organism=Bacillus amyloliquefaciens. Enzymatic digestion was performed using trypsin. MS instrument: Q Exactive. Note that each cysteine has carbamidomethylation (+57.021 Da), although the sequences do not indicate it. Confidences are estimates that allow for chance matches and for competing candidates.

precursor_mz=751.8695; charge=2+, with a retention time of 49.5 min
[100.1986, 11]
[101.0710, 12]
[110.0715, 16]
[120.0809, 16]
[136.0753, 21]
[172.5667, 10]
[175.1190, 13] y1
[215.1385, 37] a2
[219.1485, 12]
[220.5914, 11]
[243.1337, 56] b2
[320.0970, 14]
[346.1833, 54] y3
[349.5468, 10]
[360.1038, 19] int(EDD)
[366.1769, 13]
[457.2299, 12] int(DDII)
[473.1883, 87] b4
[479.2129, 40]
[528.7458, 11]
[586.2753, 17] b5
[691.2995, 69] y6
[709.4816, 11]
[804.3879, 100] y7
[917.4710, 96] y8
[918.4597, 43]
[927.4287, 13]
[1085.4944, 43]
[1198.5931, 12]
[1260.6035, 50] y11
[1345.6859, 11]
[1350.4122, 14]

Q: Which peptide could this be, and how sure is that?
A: IEDDIIITEDGNR [high]

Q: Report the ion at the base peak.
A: For m/z 804.3879, the assignment is y7: the last 7 residues (ITEDGNR), charge 1+.

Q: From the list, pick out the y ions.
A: y1, y3, y6, y7, y8 and y11.